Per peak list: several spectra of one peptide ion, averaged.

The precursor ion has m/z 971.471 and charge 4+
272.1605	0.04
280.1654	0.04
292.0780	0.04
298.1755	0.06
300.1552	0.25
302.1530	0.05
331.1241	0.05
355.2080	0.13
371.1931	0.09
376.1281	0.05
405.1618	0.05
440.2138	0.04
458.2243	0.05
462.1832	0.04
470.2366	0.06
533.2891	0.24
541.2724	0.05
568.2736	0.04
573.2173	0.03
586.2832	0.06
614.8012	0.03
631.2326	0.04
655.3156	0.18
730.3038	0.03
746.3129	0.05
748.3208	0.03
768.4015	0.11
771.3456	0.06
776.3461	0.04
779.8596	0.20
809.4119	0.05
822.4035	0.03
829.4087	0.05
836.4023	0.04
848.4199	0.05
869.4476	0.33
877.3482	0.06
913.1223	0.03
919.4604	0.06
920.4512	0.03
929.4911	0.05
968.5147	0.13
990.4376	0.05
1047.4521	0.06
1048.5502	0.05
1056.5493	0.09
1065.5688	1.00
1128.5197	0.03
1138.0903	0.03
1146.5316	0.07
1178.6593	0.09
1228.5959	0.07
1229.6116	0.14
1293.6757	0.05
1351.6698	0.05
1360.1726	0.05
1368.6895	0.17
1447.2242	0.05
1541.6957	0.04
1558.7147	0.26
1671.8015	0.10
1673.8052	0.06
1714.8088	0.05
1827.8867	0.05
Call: ADLASQC(+57.02)MLGVPSYDRPLVQGDTN(+0.98)DLPVTINADHAK
Certainty: near certain
Alternatives: -
Chemical formula: C165H264N46O58S2 | Source protein: LPS-assembly protein LptD (lptD, P31554) | Position in protein: 25-60 | Species: Escherichia coli | Residues whose order the peaks leave open: A1-L3, P12-D15, R16-N24, H34-K36
Peak annotations:
272.1605 → a3
280.1654 → PVT-H2O internal
292.0780 → C(+57.02)M internal
298.1755 → PVT internal
300.1552 → b3
302.1530 → MLG internal
355.2080 → y3
371.1931 → b4
376.1281 → SQC(+57.02) internal
405.1618 → C(+57.02)ML internal
440.2138 → b5-H2O
458.2243 → b5
462.1832 → C(+57.02)MLG internal
470.2366 → y4
533.2891 → y10^2+
541.2724 → y5
568.2736 → b6-H2O
586.2832 → b6
655.3156 → y6
746.3129 → b7
768.4015 → y7
869.4476 → y8
877.3482 → b8
913.1223 → y25^3+
968.5147 → y9
990.4376 → b9
1047.4521 → b10
1048.5502 → y10-NH3
1065.5688 → y10
1128.5197 → b11-H2O
1138.0903 → y21^2+
1146.5316 → b11
1178.6593 → y11
1293.6757 → y12
1360.1726 → y25-H2O^2+
1447.2242 → y27^2+
1671.8015 → b31^2+

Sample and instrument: In terms of species, the sample is from Escherichia coli. Fragmentation used: HCD.